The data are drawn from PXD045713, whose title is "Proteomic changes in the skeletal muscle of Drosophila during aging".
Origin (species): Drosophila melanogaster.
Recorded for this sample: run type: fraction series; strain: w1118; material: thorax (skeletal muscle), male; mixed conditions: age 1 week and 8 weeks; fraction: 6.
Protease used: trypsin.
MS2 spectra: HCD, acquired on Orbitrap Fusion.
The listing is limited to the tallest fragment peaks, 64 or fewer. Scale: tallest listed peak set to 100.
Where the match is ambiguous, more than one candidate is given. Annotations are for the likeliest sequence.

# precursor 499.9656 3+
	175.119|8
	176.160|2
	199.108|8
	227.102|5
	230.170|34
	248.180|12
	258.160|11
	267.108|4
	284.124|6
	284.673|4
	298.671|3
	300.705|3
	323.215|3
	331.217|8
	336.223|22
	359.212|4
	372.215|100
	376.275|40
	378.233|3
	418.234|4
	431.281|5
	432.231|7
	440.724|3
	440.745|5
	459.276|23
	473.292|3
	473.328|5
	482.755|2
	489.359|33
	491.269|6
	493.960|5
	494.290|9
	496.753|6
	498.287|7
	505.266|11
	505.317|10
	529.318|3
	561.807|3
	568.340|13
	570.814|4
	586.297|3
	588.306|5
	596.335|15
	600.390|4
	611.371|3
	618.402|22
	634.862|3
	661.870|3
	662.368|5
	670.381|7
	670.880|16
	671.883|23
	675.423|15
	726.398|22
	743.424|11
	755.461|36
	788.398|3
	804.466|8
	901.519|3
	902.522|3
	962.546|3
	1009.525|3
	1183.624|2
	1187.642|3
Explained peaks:
230.170 cleaved tag
258.160 b(2)^2
267.108 int(HE)
331.217 a(1)
359.212 b(1)
372.215 b(4)^2
376.275 y(1)
378.233 y(4)^2
432.231 b(5)-17^2
440.745 b(5)^2
489.359 y(2)
493.960 p-18^3
494.290 p-17^3
496.753 b(6)-17^2
498.287 b(2)-17
505.266 b(6)^2
561.807 b(7)^2
600.390 y(3)-18
611.371 b(3)-17
618.402 y(3)
726.398 b(4)-17
743.424 b(4)
755.461 y(4)
1009.525 b(6)
Sequences that fit:
- (tmt)-ERLDHEIK(tmt) (0.99)
Modifications: a TMT 6/10/11-plex tag on the N-terminus and a TMT 6/10/11-plex tag on K8
Formula: C60[13C]8H114N16[15N]2O19
Theoretical neutral mass: 1496.8717 Da
Explained intensity: 59%
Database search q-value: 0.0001
Protein: Mitochondrial import inner membrane translocase subunit Tim16 (blp, Q9VF08)
Position in protein: 106-113